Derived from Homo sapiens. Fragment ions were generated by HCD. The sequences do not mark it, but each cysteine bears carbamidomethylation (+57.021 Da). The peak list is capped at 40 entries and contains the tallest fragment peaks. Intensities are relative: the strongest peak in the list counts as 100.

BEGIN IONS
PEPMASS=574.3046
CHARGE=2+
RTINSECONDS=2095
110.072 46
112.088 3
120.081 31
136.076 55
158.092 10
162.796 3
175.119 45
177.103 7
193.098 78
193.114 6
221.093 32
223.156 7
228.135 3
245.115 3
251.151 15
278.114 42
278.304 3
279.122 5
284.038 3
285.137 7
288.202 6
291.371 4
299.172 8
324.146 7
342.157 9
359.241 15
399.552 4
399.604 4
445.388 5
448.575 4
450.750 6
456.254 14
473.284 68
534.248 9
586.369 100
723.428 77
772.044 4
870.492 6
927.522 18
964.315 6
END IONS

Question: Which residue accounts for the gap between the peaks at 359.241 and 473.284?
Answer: Taking the difference yields 114.043, in agreement with asparagine (N), residue mass 114.043.

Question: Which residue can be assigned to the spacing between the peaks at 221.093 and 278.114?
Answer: The gap equals 57.021 and corresponds to glycine (G), which has a residue mass of 57.021.

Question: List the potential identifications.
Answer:
  GYGFHLNAIR, probability 99%

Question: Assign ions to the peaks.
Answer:
y1 +R	175.119
y2 +I	288.202
y3 +A	359.241
y4 +N	473.284
y5 +L	586.369
y6 +H	723.428
y7 +F	870.492
y8 +G	927.522
b2 +GY	221.093
b3 +G	278.114
y1-NH3	158.092
y4-NH3	456.254
a2	193.098
int HL-CO	223.156
int LN	228.135
int HL	251.151
int FH	285.137
int LNA	299.172
int GFH	342.157
immonium H	110.072
immonium R-NH3	112.088
immonium F	120.081
immonium Y	136.076

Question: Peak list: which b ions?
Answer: b2 and b3.